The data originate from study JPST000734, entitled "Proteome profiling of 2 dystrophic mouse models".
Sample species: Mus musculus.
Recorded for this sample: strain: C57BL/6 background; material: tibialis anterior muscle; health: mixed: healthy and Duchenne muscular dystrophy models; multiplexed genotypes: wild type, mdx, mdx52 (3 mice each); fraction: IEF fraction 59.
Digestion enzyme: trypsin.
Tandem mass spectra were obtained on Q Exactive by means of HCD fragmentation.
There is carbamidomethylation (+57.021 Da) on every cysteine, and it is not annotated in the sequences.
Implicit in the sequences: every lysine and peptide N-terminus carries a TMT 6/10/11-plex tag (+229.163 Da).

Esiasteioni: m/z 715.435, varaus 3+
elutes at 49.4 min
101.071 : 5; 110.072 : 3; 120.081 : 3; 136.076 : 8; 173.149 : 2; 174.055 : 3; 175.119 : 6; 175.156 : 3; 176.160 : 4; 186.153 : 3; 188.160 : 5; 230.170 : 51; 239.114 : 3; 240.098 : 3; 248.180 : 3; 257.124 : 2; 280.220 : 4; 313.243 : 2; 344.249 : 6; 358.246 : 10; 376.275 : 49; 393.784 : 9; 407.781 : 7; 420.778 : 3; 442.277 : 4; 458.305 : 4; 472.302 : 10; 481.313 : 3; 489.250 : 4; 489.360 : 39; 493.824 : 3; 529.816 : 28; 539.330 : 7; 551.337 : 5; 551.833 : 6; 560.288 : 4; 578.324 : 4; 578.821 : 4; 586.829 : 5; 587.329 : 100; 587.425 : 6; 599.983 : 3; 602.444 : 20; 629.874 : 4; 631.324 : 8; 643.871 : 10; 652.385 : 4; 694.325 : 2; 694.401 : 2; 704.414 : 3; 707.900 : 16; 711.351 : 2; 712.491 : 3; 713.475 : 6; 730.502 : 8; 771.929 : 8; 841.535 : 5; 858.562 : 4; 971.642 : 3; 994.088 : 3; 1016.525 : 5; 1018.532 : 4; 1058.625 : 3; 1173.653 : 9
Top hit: KQVEDDIQQLLK, 0.99
PTMs: only the fixed ones | Monoisotopic mass: 2143.2821 Da | Intensity explained: 73% | Backbone bonds with an ion: 11 of 11 | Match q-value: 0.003 | Observed mass: 2143.283 Da | Order taken from the database: none
What each peak is:
- imm(Q), 101.071
- tag ion, 230.170
- int. QQ, 257.124
- b2(2+), 358.246
- y1, 376.275
- b3(2+), 407.781
- b4(2+), 472.302
- y2, 489.360
- b5(2+), 529.816
- b6-H2O(2+), 578.324
- b6-NH3(2+), 578.821
- b6(2+), 587.329
- b1, 587.425
- y3, 602.444
- b7(2+), 643.871
- b8(2+), 707.900
- y4-H2O, 712.491
- y4-NH3, 713.475
- y4, 730.502
- b9(2+), 771.929
- y5-NH3, 841.535
- y5, 858.562
- y6, 971.642
- b5, 1058.625
- b6, 1173.653